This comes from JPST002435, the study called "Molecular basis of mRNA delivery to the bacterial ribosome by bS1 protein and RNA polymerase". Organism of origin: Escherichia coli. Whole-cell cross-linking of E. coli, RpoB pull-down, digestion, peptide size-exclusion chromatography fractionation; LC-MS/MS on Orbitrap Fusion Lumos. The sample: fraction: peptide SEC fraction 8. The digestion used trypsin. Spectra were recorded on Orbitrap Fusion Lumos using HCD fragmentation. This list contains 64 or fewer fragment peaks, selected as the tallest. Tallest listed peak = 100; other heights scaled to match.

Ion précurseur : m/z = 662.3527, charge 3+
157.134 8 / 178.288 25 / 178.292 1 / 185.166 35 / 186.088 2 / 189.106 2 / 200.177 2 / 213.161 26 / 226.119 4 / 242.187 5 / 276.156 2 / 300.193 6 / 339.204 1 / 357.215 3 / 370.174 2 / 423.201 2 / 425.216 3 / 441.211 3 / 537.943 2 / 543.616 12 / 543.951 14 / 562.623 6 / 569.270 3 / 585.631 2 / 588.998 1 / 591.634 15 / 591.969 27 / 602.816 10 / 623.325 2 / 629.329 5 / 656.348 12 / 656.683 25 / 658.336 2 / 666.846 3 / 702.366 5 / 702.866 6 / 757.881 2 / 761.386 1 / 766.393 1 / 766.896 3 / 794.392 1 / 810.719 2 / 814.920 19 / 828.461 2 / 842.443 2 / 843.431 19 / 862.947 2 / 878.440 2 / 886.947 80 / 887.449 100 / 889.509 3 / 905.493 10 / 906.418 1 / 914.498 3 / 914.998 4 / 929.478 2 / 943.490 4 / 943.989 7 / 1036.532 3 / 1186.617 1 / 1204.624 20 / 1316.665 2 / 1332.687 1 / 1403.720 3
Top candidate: VLSGPQAQPAGDKAEFIEK, probability 99%
Mods: none
Molecular formula: C88H141N23O29
Matched intensity: 79%
Taxon: Escherichia coli
Precursor neutral mass: 1984.036 Da
Residues whose order the peaks leave open: P9-A10, G11-I17, E18-K19
Explained peaks:
276.156 → y2 +EK
1036.532 → y9
1204.624 → y11 +PA
602.816 → y11^2
1332.687 → y12 +Q
666.846 → y12^2
1403.720 → y13 +A
702.366 → y13^2
766.393 → y14^2 +Q
814.920 → y15^2 +P
843.431 → y16^2 +G
562.623 → y16^3
886.947 → y17^2 +S
591.634 → y17^3
943.490 → y18^2 +L
629.329 → y18^3
213.161 → b2 +VL
300.193 → b3 +S
357.215 → b4 +G
1186.617 → y11-18
658.336 → y12-17^2
757.881 → y14-17^2
878.440 → y17-17^2
339.204 → b4-18
185.166 → a2
656.348 → prec-18^3
656.683 → prec-17^3
226.119 → PQ internal
370.174 → SGPQ internal
425.216 → PQAQ internal
591.969 → y17^3 M+1
702.866 → y13^2 M+1
887.449 → y17^2 M+1
943.989 → y18^2 M+1